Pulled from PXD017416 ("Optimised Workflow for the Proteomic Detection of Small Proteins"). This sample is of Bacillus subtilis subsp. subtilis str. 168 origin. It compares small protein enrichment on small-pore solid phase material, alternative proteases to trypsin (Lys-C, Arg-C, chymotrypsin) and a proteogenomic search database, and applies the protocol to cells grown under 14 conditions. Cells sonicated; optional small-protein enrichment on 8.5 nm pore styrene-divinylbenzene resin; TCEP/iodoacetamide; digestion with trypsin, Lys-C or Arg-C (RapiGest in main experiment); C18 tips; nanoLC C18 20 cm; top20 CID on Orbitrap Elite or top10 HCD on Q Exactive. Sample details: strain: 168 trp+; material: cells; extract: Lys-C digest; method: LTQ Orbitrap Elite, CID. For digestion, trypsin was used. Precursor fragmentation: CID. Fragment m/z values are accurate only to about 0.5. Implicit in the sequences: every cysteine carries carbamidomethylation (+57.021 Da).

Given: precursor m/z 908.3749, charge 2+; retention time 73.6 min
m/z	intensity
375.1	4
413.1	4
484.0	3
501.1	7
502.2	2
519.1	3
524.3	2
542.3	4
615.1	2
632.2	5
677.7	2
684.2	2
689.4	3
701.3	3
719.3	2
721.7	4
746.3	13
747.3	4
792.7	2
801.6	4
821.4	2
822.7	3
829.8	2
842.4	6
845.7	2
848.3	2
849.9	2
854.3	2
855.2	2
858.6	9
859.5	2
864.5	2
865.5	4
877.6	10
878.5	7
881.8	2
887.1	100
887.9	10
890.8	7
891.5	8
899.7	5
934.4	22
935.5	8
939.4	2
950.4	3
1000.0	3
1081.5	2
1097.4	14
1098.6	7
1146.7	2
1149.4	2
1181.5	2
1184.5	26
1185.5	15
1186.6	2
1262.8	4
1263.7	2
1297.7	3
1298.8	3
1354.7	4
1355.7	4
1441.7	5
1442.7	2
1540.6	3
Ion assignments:
  413.1 y3 +HEK
  542.3 y4 +E
  689.4 y5 +F
  746.3 y6 +G
  877.6 y7 +M
  934.4 y8 +G
  1097.4 y9 +Y
  1184.5 y10 +S
  1297.7 y11 +L
  1354.7 y12 +G
  1441.7 y13 +S
  829.8 y15²⁺ +GC
  858.6 y16²⁺ +G
  375.1 b4
  519.1 b6 +SG
  632.2 b7 +L
  719.3 b8 +S
  939.4 b10 +YG
  1540.6 b15
  524.3 y4-H2O
  501.1 b6-H2O
  701.3 b8-H2O
  864.5 b9-H2O
  854.3 a9
  502.2 b6-H2O 13C
  747.3 y6 13C
  878.5 y7 13C
  935.5 y8 13C
  1098.6 y9 13C
  1185.5 y10 13C
  1355.7 y12 13C
  1442.7 y13 13C
Potential peptides: {"(+43.01)-GGGCSGLSYGMGFEHEK": "fairly confident, 85%", "something else": "doubtful, 15%"}
Modified residues: carbamylation on the N-terminus | Chemical formula: C75H110N22O27S2 | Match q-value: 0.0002 | Protein match: Uncharacterized protein SufA (sufA, O32113) | Species: Bacillus subtilis | Observed mass: 1814.735 Da | Order not fixed by the main ion series: G3-C4, E16-K17